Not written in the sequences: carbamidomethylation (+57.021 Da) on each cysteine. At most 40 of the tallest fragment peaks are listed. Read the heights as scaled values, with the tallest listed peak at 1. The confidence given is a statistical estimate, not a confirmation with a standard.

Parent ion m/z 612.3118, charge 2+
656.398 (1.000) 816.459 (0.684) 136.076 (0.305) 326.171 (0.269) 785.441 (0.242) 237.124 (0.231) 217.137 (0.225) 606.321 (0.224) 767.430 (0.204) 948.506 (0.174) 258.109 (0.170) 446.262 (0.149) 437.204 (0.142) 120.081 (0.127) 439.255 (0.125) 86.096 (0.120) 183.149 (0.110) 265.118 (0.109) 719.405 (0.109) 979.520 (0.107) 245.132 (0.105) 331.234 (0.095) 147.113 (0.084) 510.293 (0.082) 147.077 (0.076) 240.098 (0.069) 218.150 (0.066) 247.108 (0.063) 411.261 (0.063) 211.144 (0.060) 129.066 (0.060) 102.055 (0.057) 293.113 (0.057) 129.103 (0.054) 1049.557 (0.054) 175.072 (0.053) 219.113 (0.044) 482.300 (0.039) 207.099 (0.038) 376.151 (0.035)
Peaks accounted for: 147.113: y1, 218.150: y2, 331.234: y3, 446.262: y4, 656.398: y6, 785.441: y7, 948.506: y8, 1049.557: y9, 175.072: b2, 129.103: y1-H2O, 767.430: y7-H2O, 258.109: b3-H2O, 147.077: a2, 183.149: int. PI-CO, 211.144: int. PI, 237.124: int. TY-CO, 247.108: int. TY-H2O, 265.118: int. TY, 293.113: int. YE, 326.171: int. PID, 439.255: int. PIDL, 510.293: int. PIDLA, 86.096: imm L/I, 102.055: imm E, 136.076: imm Y
Likeliest peptide: SSTYEPIDLAK (confidence 99%)
Modified residues: none
Chemical formula: C54H86N12O20
Residues whose order the peaks leave open: P6-I7

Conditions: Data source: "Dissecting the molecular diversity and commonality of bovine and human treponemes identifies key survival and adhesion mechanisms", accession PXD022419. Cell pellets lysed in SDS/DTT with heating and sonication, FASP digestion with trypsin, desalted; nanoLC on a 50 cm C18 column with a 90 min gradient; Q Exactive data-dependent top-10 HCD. The sample: organism: Treponema phagedenis; material: cell pellet. Cleavage enzyme: trypsin. Run on Q Exactive.